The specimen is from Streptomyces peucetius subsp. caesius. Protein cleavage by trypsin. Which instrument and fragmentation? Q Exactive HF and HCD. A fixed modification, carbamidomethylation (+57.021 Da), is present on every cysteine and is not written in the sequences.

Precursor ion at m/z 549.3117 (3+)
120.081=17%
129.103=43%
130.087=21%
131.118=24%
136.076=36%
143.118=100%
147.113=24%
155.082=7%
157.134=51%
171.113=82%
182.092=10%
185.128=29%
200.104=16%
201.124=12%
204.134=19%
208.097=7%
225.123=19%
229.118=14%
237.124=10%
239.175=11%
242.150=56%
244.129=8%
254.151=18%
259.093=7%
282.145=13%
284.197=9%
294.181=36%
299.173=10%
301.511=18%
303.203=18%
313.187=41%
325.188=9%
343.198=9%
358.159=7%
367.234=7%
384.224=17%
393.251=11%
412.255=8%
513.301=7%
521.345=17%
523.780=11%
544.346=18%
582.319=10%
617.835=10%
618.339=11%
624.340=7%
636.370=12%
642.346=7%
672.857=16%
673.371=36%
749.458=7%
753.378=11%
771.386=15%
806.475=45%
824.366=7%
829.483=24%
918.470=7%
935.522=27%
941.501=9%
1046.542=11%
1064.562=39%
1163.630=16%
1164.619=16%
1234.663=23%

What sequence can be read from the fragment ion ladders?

Precursor: m/z 549.3117; charge: 3+; neutral mass: 1644.913 Da.

y ladder as read from the C-terminus, with water plus a proton (19.018) as the base:
y1 147.113: +128.095 = K
y2 294.181: +147.068 = F
y3 393.251: +99.070 = V
y4 521.345: +128.094 = K
y5 636.370: +115.025 = D
y6 749.458: +113.088 = L/I
y7 806.475: +57.017 = G
y8 935.522: +129.047 = E
y9 1064.562: +129.040 = E
y10 1163.630: +99.068 = V
y11 1234.663: +71.033 = A
Final y -> MH+: 411.26 = a stretch that the mass alone does not identify

b series read N-terminus first; origin at a proton (1.007):
b2 171.113: +170.106 = a gap that could be A + V, or G + L/I
b3 284.197: +113.084 = L/I
b4 412.255: +128.058 = Q

Reading, N- to C-terminus: [170.106]LQAVEEGLDKVFK (unresolved stretches are given as masses). L is written for L/I.

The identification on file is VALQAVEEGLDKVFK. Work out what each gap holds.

- VA: calculated 170.106, observed 170.106
Its calculated mass is 1644.909 Da, and the precursor gives 1644.913.

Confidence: 99%
Ions assigned: imm. F at 120.081; y1-18 at 129.103; y1-17 at 130.087; a2 at 143.118; y1 at 147.113; int. AL-28 at 157.134; b2 at 171.113; int. AL at 185.128; int. QA at 200.104; int. VE-28 at 201.124; int. VE at 229.118; int. LQ at 242.150; int. DK at 244.129; int. EE at 259.093; b3 at 284.197; y2 at 294.181; int. QAV at 299.173; int. ALQ at 313.187; int. DKV at 343.198; int. VEE at 358.159; int. ALQA at 384.224; y3 at 393.251; b4 at 412.255; y4 at 521.345; y9-18(2+) at 523.780; y10(2+) at 582.319; y11(2+) at 617.835; b12-18(2+) at 618.339; y5 at 636.370; y12-18(2+) at 672.857; y6 at 749.458; y7 at 806.475; y8 at 935.522; y9-18 at 1046.542; y9 at 1064.562; y10 at 1163.630; y11 at 1234.663